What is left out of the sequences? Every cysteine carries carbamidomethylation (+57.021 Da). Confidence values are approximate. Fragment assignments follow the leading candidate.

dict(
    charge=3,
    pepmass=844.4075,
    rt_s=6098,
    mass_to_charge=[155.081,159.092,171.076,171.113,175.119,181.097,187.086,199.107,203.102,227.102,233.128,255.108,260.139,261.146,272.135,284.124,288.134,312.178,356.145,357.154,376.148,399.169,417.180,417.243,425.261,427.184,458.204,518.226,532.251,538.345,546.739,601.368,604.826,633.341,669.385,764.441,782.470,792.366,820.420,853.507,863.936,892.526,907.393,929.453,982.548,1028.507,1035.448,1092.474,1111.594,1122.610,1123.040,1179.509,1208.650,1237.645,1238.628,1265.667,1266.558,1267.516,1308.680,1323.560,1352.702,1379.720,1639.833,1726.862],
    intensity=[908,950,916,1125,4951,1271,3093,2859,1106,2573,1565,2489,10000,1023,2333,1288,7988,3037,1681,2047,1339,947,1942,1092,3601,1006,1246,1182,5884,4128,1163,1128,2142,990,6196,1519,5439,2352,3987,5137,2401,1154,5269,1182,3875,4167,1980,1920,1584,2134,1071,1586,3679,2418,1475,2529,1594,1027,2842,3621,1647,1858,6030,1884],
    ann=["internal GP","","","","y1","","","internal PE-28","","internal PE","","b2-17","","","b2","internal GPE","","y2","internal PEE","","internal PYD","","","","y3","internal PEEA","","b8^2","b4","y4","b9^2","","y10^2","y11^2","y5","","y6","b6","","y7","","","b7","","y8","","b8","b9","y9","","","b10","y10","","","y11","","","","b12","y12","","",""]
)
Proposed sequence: DRPYPYDQGSSGPEEALMLLHR
Posterior probability: 0.99
Runners-up: none close
Mods: none
Molecular formula: C110H167N31O36S
Calculated mass: 2530.1911 Da
Matched intensity: 55%
Cleavages seen: 18 of 21
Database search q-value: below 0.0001
Protein match: Glucose-6-phosphate 1-dehydrogenase (zwf-2, Q5LP19)

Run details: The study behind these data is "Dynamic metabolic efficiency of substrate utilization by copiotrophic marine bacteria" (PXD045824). The study's record names Alteromonas macleodii and Ruegeria pomeroyi DSS-3. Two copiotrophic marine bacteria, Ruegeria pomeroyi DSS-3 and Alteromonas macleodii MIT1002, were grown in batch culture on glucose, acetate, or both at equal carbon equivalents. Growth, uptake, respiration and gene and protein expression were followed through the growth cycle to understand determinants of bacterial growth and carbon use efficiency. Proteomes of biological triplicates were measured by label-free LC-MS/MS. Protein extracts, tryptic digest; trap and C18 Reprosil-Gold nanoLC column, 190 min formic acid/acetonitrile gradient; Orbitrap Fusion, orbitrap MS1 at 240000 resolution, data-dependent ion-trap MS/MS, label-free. The sample: strain: DSS-3; material: cells; medium: glucose + acetate. The protease used was trypsin. MS used: Orbitrap Fusion.